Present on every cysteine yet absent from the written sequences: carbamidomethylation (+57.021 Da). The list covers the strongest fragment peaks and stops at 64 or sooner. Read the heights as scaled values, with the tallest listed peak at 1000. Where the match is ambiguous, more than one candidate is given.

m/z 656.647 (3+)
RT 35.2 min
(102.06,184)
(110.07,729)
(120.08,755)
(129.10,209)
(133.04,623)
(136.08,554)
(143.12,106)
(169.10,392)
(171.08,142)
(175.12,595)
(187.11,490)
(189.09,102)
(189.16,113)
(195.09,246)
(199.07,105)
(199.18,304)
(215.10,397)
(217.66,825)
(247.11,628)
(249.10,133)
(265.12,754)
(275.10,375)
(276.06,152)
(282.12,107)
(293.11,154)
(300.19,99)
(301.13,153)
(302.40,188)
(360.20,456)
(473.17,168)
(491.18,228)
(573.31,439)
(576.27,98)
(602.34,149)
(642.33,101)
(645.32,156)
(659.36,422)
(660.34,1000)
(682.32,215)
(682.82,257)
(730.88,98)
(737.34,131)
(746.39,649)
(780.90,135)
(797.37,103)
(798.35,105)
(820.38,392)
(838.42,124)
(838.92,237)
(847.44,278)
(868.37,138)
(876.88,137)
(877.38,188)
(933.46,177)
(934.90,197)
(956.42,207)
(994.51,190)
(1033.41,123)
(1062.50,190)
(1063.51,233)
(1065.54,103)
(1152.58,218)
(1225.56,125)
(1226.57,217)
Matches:
1) EYDTLGHSAFTSGK(gg)GQR	99%
Elemental formula: C83H126N26O30 | Bonds covered: 12 of 16 | Protein match: DnaJ homolog subfamily B member 9 (DNAJB9, Q9UBS3) | Protein positions: 85-101 | Protein's organism: Homo sapiens | Order taken from the database: E1-Y2, T4-G6, G15-Q16
Matched peaks: {"102.06": "a1", "110.07": "imm. H", "120.08": "imm. F", "136.08": "imm. Y", "171.08": "int TS-H2O", "175.12": "y1", "189.09": "int TS", "195.09": "int GH", "265.12": "a2", "275.10": "b2-H2O", "282.12": "int GHS", "293.11": "b2", "360.20": "y3", "491.18": "b4-H2O", "602.34": "y4", "642.33": "y5-NH3", "645.32": "y11^2", "659.36": "y5", "746.39": "y6", "780.90": "y14^2", "798.35": "b7-H2O", "838.42": "y15^2", "838.92": "y15^2+i", "847.44": "y7", "956.42": "b9-H2O", "994.51": "y8", "1065.54": "y9", "1152.58": "y10"}
Probably co-isolated: VDCTQHYELCSGNQVR (3+, m/z 655.96): b2 215.10, y5 573.31, y6 660.34, y7 820.38, y8 933.46, b8 1033.41, y9 1062.50, y10 1225.56

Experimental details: Source species: Homo sapiens. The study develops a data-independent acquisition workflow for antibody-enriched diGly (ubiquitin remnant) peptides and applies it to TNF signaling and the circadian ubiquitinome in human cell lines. Lysis in SDC buffer, reduction/alkylation, trypsin/LysC digestion; basic reversed-phase fractionation into 96 fractions concatenated into pools; K-ε-GG antibody diGly enrichment; nanoLC (50 cm C18) on Q Exactive HF-X, DDA Top12 HCD for library. Sample details: strain: U2OS; material: cells; treatment: MG132 (proteasome inhibitor); dose: 10 µM; time: 4 h; medium: DMEM with 10% fetal bovine serum; extract: diGly (K-ε-GG) antibody enrichment; fraction: pool P2. The enzyme used for digestion was trypsin. The peptide ions were fragmented by HCD.